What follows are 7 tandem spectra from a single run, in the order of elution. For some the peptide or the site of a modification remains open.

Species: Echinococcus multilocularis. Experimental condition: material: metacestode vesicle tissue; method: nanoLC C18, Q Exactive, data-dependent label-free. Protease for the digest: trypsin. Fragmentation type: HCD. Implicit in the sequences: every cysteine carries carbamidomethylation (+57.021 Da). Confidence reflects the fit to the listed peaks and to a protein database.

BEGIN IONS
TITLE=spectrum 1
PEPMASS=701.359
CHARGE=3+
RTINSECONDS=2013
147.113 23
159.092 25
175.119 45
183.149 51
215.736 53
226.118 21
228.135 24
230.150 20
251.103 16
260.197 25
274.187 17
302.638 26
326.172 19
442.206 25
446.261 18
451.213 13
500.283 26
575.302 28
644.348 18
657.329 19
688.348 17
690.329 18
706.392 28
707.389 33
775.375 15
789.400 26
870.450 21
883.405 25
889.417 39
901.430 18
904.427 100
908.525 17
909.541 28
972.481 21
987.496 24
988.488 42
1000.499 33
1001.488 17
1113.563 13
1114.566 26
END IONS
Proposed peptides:
#1 TKWTLNENPIDVDEGELK at M+1 - very likely, 85%
#2 something else - long shot, 15%
Theoretical neutral mass: 2100.0375 Da; Intensity explained: 36%; Backbone bonds with an ion: 10 of 17; Protein match: Ig-like (EmuJ_000318750, A0A068Y247); Position in protein: 66-83
Marked peaks:
m/z 147.11: y1
m/z 159.09: imm(W)
m/z 230.15: b2
m/z 260.20: y2
m/z 326.17: internal PID
m/z 446.26: y4
m/z 575.30: y5
m/z 690.33: y6
m/z 789.40: y7
m/z 904.43: y8
m/z 987.50: b8
m/z 1000.50: y17++
m/z 1114.57: y10
Probably mixed in: RHYDELSVIVNSGMPEVR (3+, m/z 701.02): y1 175.12, y2 274.19, y4 500.28, y6 688.35, y7 775.38, y8 889.42, y9 988.49, b9 1113.56

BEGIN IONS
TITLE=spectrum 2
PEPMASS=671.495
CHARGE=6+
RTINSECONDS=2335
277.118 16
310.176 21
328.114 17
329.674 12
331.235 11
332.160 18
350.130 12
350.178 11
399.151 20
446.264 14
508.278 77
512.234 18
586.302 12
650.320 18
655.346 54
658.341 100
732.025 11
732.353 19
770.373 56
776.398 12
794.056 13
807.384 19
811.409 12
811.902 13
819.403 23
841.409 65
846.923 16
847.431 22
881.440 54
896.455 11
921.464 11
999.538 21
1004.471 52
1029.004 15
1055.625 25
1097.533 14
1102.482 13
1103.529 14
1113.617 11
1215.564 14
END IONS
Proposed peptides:
#1 VYSVHSNEDAIKHELITHGPVEADFEVYADFPTYK at M+3 - very likely, 90%
Theoretical neutral mass: 4019.9218 Da; Intensity explained: 53%; Backbone bonds with an ion: 11 of 34; Protein match: Cathepsin B-like cysteine proteinase (EmCBP1, E9RH13); Position in protein: 248-282
Marked peaks:
m/z 277.12: internal FE
m/z 310.18: y2
m/z 332.16: b3-H2O
m/z 508.28: y4
m/z 512.23: internal PVEAD
m/z 586.30: b5
m/z 655.35: y5
m/z 732.35: b13-NH3++
m/z 770.37: y6
m/z 776.40: b21+++
m/z 841.41: y7
m/z 881.44: b24+++
m/z 1004.47: y8
m/z 1029.00: b18-NH3++
m/z 1102.48: b10
m/z 1215.56: b11

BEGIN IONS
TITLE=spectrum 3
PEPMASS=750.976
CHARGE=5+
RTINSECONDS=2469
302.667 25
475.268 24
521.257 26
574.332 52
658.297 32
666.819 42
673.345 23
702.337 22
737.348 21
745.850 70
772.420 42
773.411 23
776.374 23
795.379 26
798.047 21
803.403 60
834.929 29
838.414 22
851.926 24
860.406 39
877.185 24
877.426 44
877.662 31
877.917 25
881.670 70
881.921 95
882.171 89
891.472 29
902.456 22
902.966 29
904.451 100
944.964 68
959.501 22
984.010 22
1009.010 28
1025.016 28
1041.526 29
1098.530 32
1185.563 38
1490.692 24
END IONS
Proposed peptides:
#1 LLSSSGDKTLGLWDMEKGELVSAFSGHTNDVNSVR at M+1 - very likely, 90%
Theoretical neutral mass: 3748.8367 Da; Intensity explained: 44%; Backbone bonds with an ion: 14 of 34; Protein match: Guanine nucleotide binding protein subunit beta (A0A068Y1S0); Position in protein: 174-208
Marked peaks:
m/z 475.27: y4
m/z 521.26: y9++
m/z 574.33: y5
m/z 666.82: y12++
m/z 702.34: y13++
m/z 737.35: y14-NH3++
m/z 745.85: y14++
m/z 798.05: y22+++
m/z 803.40: y7
m/z 851.93: y16++
m/z 904.45: y8
m/z 944.96: y18++
m/z 1009.01: y19++
m/z 1098.53: y10
m/z 1185.56: y11
m/z 1490.69: y14

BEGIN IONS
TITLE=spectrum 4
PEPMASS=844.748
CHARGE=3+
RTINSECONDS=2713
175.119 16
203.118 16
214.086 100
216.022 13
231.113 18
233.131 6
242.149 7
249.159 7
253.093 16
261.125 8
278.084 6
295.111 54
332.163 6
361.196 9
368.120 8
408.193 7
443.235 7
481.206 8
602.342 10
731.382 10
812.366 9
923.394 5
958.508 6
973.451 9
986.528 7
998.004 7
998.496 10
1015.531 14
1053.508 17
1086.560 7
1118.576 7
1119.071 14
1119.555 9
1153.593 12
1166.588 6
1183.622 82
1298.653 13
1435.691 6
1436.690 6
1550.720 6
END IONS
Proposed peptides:
#1 FM[+15.9949]IQSMILDHDPAGNLEQIWR at M+2 - near certain, 99%
Theoretical neutral mass: 2529.2145 Da; Intensity explained: 66%; Backbone bonds with an ion: 14 of 20; Protein match: Vesicle associated membrane protein vamp (EmuJ_001122200, A0A068YJK7); Position in protein: 89-109
Marked peaks:
m/z 175.12: y1
m/z 231.11: b2-CH4SO
m/z 233.13: internal M[+15.9949]I-CO
m/z 242.15: internal IQ
m/z 253.09: internal DH
m/z 261.13: internal M[+15.9949]I
m/z 295.11: b2
m/z 332.16: internal SMI
m/z 361.20: y2
m/z 368.12: internal DHD
m/z 408.19: b3
m/z 481.21: internal LDHD
m/z 602.34: y4
m/z 731.38: y5
m/z 958.51: y7
m/z 998.00: y17++
m/z 998.50: y8-NH3
m/z 1015.53: y8
m/z 1053.51: y18-NH3++
m/z 1086.56: y9
m/z 1118.58: y19++
m/z 1119.07: y19++ iso1
m/z 1166.59: y10-NH3
m/z 1183.62: y10
m/z 1298.65: y11
m/z 1435.69: y12
m/z 1436.69: y12 iso1
m/z 1550.72: y13

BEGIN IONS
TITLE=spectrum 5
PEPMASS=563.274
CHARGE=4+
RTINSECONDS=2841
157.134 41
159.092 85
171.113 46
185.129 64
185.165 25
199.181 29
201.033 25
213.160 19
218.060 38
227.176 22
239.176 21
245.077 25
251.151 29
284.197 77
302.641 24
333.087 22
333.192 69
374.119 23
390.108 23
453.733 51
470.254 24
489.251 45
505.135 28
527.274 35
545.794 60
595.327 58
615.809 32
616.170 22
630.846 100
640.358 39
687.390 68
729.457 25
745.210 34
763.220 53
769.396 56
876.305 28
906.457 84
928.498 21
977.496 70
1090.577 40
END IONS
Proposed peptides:
#1 GCGDDEEILAVLAHELGHWK at M+1 - near certain, 99%
Theoretical neutral mass: 2248.0583 Da; Intensity explained: 89%; Backbone bonds with an ion: 15 of 19; Protein match: CAAX prenyl protease (EmuJ_001023600, A0A068YDB6); Position in protein: 316-335
Marked peaks:
m/z 157.13: internal LA-CO
m/z 159.09: imm(W)
m/z 171.11: internal AV
m/z 185.13: internal LA
m/z 185.17: internal VL-CO
m/z 199.18: internal IL-CO
m/z 213.16: internal VL
m/z 218.06: b2
m/z 227.18: internal IL
m/z 245.08: internal DE
m/z 284.20: internal LAV
m/z 333.09: internal CGD
m/z 333.19: y2
m/z 374.12: internal DEE
m/z 390.11: b4
m/z 453.73: y7++
m/z 470.25: y3
m/z 489.25: y8++
m/z 505.14: b5
m/z 527.27: y4
m/z 545.79: y9++
m/z 595.33: y10++
m/z 616.17: b6-H2O
m/z 630.85: y11++
m/z 640.36: y5
m/z 687.39: y12++
m/z 745.21: b7-H2O
m/z 763.22: b7
m/z 769.40: y6
m/z 876.31: b8
m/z 906.46: y7
m/z 977.50: y8
m/z 1090.58: y9

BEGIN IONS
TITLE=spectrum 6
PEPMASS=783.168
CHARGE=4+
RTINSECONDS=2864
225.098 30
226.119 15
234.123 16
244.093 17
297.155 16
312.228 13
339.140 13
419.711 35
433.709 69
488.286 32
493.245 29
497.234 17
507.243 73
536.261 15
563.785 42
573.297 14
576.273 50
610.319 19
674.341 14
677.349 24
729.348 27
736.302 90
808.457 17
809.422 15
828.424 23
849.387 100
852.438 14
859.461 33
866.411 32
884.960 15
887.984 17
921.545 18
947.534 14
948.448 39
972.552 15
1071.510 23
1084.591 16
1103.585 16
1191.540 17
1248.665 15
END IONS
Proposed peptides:
#1 ISRNEEHFLIN[+0.9840]PFGLLYHEVTASSLIK at M+1 - likely, 70%
#2 ISRNEEHFLINPFGLLYHEVTASSLIK at M+2 - long shot, 20%
Protein match: Adducin related protein (EmuJ_000830600, A0A068YEQ8); Position in protein: 158-184
Marked peaks for the first candidate:
m/z 433.71: b7++
m/z 507.24: b8++
m/z 563.79: b9++
m/z 729.35: b6
m/z 828.42: b14++
m/z 849.39: b7-NH3
m/z 866.41: b7
m/z 884.96: b15++
m/z 887.98: y16++
m/z 947.53: y9
m/z 1084.59: y10

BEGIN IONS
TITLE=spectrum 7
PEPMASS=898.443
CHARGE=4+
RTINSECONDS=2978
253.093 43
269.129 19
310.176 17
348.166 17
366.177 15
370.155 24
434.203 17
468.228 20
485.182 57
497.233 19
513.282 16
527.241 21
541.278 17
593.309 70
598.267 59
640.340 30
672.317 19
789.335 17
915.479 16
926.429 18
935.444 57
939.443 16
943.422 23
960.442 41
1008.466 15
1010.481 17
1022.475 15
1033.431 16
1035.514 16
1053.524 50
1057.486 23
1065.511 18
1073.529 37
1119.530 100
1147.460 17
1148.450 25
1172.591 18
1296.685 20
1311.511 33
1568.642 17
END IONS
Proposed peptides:
#1 TMHDLPLMAIDSFQHMFLYPGNLDEALKDPK at M+3 - very likely, 90%
Theoretical neutral mass: 3586.7299 Da; Intensity explained: 28%; Backbone bonds with an ion: 9 of 30; Protein match: Thioredoxin fold (EmuJ_000359800, A0A068XW94); Position in protein: 312-342
Marked peaks:
m/z 348.17: b6++
m/z 366.18: internal HDL
m/z 370.16: b3
m/z 485.18: b4
m/z 497.23: internal PGNLD
m/z 598.27: b5
m/z 915.48: y8
m/z 939.44: b8
m/z 1008.47: b17++
m/z 1010.48: b9
m/z 1073.53: y28+++
m/z 1296.69: y12
Probably mixed in: VGYNPDTVNIVPISGWVGDNMLEPSPNMPWYK (4+, m/z 898.18): y2 310.18, b4 434.20, y4 593.31, y7 935.44, b9 960.44, y8 1022.48, y9 1119.53, b11 1172.59